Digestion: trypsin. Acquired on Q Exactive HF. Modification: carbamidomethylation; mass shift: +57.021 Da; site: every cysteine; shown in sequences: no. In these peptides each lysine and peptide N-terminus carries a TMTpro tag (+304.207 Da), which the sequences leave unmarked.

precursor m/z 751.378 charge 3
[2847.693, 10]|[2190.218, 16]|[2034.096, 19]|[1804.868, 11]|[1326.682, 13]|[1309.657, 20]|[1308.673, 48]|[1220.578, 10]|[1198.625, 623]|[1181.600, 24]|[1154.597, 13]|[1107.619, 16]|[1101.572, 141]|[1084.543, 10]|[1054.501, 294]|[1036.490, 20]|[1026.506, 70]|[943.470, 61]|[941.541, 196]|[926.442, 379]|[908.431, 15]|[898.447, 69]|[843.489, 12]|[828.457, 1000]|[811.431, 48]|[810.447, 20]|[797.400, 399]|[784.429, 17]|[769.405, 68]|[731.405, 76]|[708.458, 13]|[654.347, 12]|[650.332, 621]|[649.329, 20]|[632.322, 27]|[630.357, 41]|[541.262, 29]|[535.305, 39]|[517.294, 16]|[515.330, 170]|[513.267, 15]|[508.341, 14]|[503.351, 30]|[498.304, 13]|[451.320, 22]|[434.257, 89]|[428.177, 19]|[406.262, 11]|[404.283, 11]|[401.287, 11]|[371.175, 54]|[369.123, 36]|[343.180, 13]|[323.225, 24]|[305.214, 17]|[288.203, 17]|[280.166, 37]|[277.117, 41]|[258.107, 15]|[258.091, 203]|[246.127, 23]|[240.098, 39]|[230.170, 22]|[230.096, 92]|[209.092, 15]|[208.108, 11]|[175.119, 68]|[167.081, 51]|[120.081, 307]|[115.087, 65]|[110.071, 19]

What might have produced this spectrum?
ETDFEQPCLPTDNLLR - confident

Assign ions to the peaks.
120.081 = immonium F; 175.119 = y1; 230.096 = int(PC-CO); 240.098 = int(EQ-H2O); 258.091 = int(PC); 258.107 = int(EQ); 277.117 = int(FE); 288.203 = y2; 305.214 = tag ion; 371.175 = int(PCL); 401.287 = y3; 406.262 = a1; 428.177 = int(PTDN); 434.257 = b1; 498.304 = y4-NH3; 515.330 = y4; 517.294 = b2-H2O; 535.305 = b2; 541.262 = int(PTDNL); 630.357 = y5; 632.322 = b3-H2O; 650.332 = b3; 654.347 = int(PTDNLL); 731.405 = y6; 769.405 = a4; 797.400 = b4; 810.447 = y7-H2O; 811.431 = y7-NH3; 828.457 = y7; 898.447 = a5; 908.431 = b5-H2O; 926.442 = b5; 941.541 = y8; 1026.506 = a6; 1036.490 = b6-H2O; 1054.501 = b6; 1084.543 = y9-NH3; 1101.572 = y9; 1181.600 = y10-NH3; 1198.625 = y10; 1308.673 = y11-H2O; 1309.657 = y11-NH3; 1326.682 = y11

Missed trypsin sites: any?
No missed cleavages.

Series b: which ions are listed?
b1, b2, b3, b4, b5 and b6.

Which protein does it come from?
Ubiquitin carboxyl-terminal hydrolase 10 (Usp10, Q3KR59), residues 245 to 260.

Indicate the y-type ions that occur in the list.
y1, y2, y3, y4, y5, y6, y7, y8, y9, y10 and y11.